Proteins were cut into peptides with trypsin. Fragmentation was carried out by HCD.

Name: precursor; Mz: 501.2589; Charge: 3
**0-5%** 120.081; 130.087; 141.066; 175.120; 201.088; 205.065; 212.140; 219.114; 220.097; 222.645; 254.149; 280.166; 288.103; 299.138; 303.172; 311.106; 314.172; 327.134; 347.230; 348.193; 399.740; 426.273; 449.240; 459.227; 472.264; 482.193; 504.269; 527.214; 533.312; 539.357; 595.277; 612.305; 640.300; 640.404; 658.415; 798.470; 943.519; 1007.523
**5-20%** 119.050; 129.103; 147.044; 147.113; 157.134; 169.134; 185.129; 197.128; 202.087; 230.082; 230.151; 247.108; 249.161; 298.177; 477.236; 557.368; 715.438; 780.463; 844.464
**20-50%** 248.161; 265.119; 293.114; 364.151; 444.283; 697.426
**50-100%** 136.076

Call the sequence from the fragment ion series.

Precursor m/z = 501.2589, charge = 3+, neutral mass = 1500.755 Da.

y series, reading in from the C-terminus, initial value water plus a proton (19.018):
y1 147.113: +128.095 = K
y2 248.161: +101.048 = T
y3 347.230: +99.069 = V
y4 444.283: +97.053 = P
y5 557.368: +113.085 = L/I
y6 658.415: +101.047 = T
y7 715.438: +57.023 = G
Delta mass, final y ion to intact peptide (MH+): 786.32 = an open gap

In the b series, reading runs from the N-terminus and begins at a proton (1.007):
b2 293.114: +292.107 = a gap that may be E + Y (this step gives no order)
b3 364.151: +71.037 = A
b4 477.236: +113.085 = L/I
b5 640.300: +163.064 = Y

Given the precursor mass, the b ion at 640.300 and the y ion at 715.438 break bonds that are 147.03 apart: M(+15.99)

Partial sequence: <gap 292.107>ALYM(ox)GTLPVTK. L stands for leucine or isoleucine, which have the same mass.

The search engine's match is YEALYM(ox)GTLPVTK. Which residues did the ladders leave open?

YE accounts for the 292.107 gap (calc. 292.106).
The whole peptide comes to 1500.753 Da, against 1500.755 measured.

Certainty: very strong
Peaks accounted for: 129.103 (y1-H2O), 130.087 (y1-NH3), 136.076 (imm Y), 147.113 (y1), 157.134 (int AL-CO), 169.134 (int PV-CO), 185.129 (int AL), 197.128 (int PV), 201.088 (int EA), 205.065 (int M(ox)G), 222.645 (y4++), 230.151 (y2-H2O), 248.161 (y2), 265.119 (a2), 280.166 (int PVT-H2O), 293.114 (b2), 298.177 (int PVT), 311.106 (int YM(ox)), 314.172 (int EAL), 347.230 (y3), 348.193 (int ALY), 364.151 (b3), 426.273 (y4-H2O), 444.283 (y4), 449.240 (a4), 459.227 (b4-H2O), 477.236 (b4), 504.269 (y9-H2O++), 539.357 (y5-H2O), 557.368 (y5), 612.305 (a5), 640.300 (b5), 640.404 (y6-H2O), 658.415 (y6), 697.426 (y7-H2O), 715.438 (y7), 798.470 (y8-CH4SO), 844.464 (y8-H2O), 1007.523 (y9-H2O)